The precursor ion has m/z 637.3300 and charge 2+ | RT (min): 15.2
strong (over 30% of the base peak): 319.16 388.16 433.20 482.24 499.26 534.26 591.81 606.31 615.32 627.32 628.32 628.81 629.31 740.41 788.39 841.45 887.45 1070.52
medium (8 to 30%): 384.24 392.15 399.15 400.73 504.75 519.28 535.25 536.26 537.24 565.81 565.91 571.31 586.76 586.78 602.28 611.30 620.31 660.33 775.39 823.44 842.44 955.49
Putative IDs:
- RQVDQLTNDK[+57.0215] 45%
- RQVDQLTND[+57.0215]K 30%
Labelled peaks for the first candidate:
| m/z | ion |
|---|---|
| 319.16 | y2 |
| 433.20 | y3 |
| 534.26 | y4 |
| 775.39 | y6 |
| 384.24 | b3 |
| 499.26 | b4 |
| 627.32 | b5 |
| 740.41 | b6 |
| 841.45 | b7 |
| 955.49 | b8 |
| 1070.52 | b9 |
| 482.24 | b4-NH3 |
| 823.44 | b7-H2O |
| 628.32 | parent-H2O++ |
| 628.81 | parent-NH3++ |
| 629.31 | parent-NH3++ isotope |

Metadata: Species sampled: Homo sapiens. The study asks which C-terminal tail residues of glucagon-family class B1 GPCRs (GCGR, GIPR, GLP-1R) become phosphorylated after agonist stimulation. In this bottom-up dataset, HEK293-derived cells transiently expressing FLAG-tagged GCGR or GIPR were stimulated for 10 min with 1 µM native peptide agonist or DMSO vehicle. In a further GCGR experiment, cells were treated with a biotinylated agonist or antagonist and the receptor was enriched on streptavidin. Receptors were immunoprecipitated or enriched and digested with trypsin for phosphopeptide quantification. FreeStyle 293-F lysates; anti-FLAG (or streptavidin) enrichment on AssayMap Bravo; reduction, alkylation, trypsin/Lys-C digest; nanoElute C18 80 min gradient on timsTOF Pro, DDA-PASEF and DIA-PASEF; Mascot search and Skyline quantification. Protease used: trypsin.